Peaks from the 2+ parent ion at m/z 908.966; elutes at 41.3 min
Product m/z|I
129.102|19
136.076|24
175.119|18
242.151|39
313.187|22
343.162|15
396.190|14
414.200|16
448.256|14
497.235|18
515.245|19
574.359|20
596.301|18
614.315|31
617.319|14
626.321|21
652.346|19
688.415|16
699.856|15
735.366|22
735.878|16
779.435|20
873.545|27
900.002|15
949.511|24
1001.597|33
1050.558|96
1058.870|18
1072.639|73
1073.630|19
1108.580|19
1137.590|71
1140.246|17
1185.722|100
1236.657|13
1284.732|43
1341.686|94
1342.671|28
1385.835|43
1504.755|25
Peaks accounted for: 175.119 (y1); 652.346 (y5); 1050.558 (y9); 1137.590 (y10); 1341.686 (y12); 1504.755 (y13); 242.151 (b3); 313.187 (b4); 136.076 (immonium Y)
Candidates: {"GIAAYGFSPTSLSNYIR": "very likely, 90%"}
Formula: C83H125N21O25
Theoretical neutral mass: 1815.9155 Da
Matched intensity: 34%
Backbone bonds with an ion: 7 of 16
Organism: Cellulophaga lytica
Observed mass: 1815.917 Da
Order taken from the database: G1-A3, G6-F7, P9-L12, S13-I16

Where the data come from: Species listed for the study: Cellulophaga lytica and Pseudosulfitobacter pseudonitzschiae. Conditions of this sample: material: cells from agar colonies; medium: RMAR agar (1.2% agar). Digestion enzyme: trypsin. The fragmentation method was HCD, and the measurements were made on Orbitrap Exploris 480.